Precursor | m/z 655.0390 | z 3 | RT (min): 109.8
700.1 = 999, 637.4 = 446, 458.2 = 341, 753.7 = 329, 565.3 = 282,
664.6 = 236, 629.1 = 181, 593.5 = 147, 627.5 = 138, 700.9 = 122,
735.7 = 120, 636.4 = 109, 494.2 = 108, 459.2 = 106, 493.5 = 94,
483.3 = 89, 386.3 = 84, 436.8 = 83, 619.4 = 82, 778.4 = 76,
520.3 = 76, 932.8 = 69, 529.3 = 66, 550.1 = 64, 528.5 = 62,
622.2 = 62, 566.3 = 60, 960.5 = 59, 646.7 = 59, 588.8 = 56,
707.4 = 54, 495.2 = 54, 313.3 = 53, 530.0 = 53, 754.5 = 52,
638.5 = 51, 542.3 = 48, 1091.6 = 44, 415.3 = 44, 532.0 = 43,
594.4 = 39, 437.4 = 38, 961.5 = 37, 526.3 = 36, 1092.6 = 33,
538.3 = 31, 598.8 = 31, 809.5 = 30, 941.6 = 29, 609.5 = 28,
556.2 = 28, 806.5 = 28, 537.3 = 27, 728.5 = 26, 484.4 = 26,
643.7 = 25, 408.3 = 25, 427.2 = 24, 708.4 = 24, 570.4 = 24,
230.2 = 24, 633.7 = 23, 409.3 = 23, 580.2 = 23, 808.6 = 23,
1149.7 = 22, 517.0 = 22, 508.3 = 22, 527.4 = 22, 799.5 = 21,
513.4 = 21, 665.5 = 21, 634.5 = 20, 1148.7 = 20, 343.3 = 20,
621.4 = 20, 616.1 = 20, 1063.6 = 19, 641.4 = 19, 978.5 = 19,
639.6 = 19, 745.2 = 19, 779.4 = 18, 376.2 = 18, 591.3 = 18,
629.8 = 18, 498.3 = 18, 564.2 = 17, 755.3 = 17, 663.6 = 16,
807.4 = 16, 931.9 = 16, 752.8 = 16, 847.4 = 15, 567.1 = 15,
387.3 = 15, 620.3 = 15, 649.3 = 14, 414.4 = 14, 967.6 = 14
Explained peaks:
- y4, 458.2
- y6^2, 436.8
- y7^2, 493.5
- y9^2, 593.5
- y10^2, 629.1
- y11^2, 664.6
- y12^2, 700.1
- y13^2, 735.7
- b1, 343.3
- b2, 494.2
- b3, 565.3
- b4, 636.4
- b5, 707.4
- b6, 778.4
- b8, 978.5
- b9, 1091.6
- b10, 1148.7
- b11^2, 753.7
- b8-H2O, 960.5
- y4 iso1, 459.2
- b3 iso1, 566.3
- b5 iso1, 708.4
- b6 iso1, 779.4
- b8-H2O iso1, 961.5
- b9 iso1, 1092.6
Ranking:
1. [TMT6plex]-LC[Trioxidation]AAAASILGK[TMT6plex]PADR [90%]
Chemical formula: C78[13C]8H149N21[15N]2O26S
Error: -1.1 ppm
Matched intensity: 54%
Cleavages seen: 10 of 14
Measured neutral mass: 1962.095 Da
Residues the ladder does not order: S7-I8, P12-R15

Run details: This sample is of Homo sapiens origin. The sample: fraction: 5. The digesting enzyme was trypsin. The peptide ions were fragmented by CID; the mass spectrometer was Orbitrap Fusion Lumos. Fragments were measured at unit resolution, so match them within 0.5 m/z.